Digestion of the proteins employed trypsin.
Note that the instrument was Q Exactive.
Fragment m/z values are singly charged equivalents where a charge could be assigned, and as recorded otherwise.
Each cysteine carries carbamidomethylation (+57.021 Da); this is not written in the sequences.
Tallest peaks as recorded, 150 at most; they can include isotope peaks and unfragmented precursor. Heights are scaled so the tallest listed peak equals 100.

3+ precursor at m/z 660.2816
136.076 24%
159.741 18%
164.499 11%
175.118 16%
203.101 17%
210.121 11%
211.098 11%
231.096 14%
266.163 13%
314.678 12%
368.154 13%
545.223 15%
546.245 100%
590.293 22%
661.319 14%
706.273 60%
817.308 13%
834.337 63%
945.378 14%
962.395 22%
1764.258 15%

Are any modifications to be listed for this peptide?
No, nothing to report.

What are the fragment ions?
[(546.245, "y4"), (834.337, "y6"), (706.273, "y5"), (136.076, "Imm-Y"), (962.395, "y7"), (203.101, "a2"), (175.118, "y1"), (231.096, "b2"), (945.378, "y7-NH3"), (368.154, "b3"), (817.308, "y6-NH3")]

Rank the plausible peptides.
TEHKPCTYQQCPCNR [near certain]

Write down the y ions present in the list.
y1, y4, y5, y6 and y7.

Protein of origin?
Protein MENT (MENT, Q9BUN1), residues 243 to 257.

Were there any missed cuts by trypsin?
None present.